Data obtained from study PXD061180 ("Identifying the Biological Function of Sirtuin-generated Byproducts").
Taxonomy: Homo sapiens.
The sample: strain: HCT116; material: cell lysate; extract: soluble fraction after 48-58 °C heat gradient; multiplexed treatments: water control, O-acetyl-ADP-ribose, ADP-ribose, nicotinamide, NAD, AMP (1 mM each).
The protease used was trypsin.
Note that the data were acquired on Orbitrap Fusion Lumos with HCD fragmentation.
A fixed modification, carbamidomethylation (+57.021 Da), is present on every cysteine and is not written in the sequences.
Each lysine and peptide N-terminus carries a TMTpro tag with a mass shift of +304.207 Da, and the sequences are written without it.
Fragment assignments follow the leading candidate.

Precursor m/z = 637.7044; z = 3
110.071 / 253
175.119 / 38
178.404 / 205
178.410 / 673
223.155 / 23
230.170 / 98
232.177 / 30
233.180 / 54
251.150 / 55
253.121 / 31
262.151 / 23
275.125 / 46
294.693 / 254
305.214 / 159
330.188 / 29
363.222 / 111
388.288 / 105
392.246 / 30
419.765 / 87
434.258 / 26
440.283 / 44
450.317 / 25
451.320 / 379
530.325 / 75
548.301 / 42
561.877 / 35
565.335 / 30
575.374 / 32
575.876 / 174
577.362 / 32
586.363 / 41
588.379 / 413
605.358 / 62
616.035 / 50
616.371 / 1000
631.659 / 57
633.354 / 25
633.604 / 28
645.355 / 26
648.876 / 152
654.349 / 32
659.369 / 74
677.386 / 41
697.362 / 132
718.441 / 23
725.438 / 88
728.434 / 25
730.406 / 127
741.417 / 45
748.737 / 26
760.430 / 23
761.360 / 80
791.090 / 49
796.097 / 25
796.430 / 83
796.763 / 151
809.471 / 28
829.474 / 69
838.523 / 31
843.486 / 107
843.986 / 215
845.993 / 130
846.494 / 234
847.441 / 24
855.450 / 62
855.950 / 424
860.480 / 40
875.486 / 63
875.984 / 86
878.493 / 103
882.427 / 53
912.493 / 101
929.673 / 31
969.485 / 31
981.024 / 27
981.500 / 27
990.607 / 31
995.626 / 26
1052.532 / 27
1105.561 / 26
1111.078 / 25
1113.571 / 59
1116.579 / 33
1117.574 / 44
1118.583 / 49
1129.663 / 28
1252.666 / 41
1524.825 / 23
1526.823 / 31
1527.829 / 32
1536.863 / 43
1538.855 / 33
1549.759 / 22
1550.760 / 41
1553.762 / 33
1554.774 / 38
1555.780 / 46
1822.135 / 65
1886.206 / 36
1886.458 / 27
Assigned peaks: 616.371 -> p-CH4SO 3+; 575.876 -> b6 2+; 305.214 -> intact tag; 697.362 -> y7-CH4SO; 761.360 -> y7; 605.358 -> b4; 275.125 -> y5-H2O 2+; 860.480 -> b12-NH3 2+; 175.119 -> y1; 577.362 -> a4; 392.246 -> b1; 1129.663 -> y8-CH4SO; 728.434 -> y12-CH4SO 2+; 760.430 -> y12 2+; 262.151 -> y2; 718.441 -> b5
Possible identities:
  SGGVIKPPAM(+15.99)SSR, 90%
Modifications: oxidation on M10
Molecular formula: C70[13C]14H145N19[15N]4O24S
Protein's organism: Homo sapiens
Residues the ladder does not order: G2-V4, P7-S11